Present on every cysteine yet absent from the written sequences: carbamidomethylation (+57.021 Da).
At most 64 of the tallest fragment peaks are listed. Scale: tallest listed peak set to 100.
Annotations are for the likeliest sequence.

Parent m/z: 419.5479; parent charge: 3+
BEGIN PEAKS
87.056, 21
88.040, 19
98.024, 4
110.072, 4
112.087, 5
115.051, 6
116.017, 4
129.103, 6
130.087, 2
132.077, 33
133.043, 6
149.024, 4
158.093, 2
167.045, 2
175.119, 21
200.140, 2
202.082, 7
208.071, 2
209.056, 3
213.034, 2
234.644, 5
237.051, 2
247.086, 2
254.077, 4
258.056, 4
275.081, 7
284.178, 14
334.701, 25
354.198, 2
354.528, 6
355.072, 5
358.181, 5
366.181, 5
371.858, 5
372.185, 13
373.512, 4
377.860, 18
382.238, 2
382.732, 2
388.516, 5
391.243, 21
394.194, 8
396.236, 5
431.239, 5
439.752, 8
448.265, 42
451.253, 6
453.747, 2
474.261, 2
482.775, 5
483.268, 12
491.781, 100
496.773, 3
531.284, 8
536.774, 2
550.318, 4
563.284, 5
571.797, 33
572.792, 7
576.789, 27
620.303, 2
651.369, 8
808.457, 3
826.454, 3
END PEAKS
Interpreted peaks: y1 (175.119); y3 2+ (234.644); y4 2+ (284.178); y5 2+ (334.701); y6 2+ (391.243); y7 2+ (448.265); y8 2+ (491.781); y9 2+ (571.797); b2 (275.081); y1-NH3 (158.093); y3-NH3 (451.253); y4-NH3 (550.318); y5-NH3 (651.369); y6-H2O 2+ (382.238); y6-NH3 2+ (382.732); y7-NH3 2+ (439.752); y8-H2O 2+ (482.775); y8-NH3 2+ (483.268); y9-NH3 2+ (563.284); b2-NH3 (258.056); a1 (87.056); a2 (247.086); int(SN) (202.082); Imm-H (110.072); Imm-R-NH3 (112.087); Imm-C(cam) (133.043)
ID: NCSNLTVHRR - confident
Formula: C49H85N21O16S
Error: +1.2 ppm
Order not shown by the fragments: H8-R9

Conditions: The analysed material came from Homo sapiens. The sample: strain: U2OS; treatment: untreated; time: 0 h; extract: His10-SUMO-2 conjugate purification (denaturing). Peptides were produced with trypsin as the protease. Fragmentation = HCD.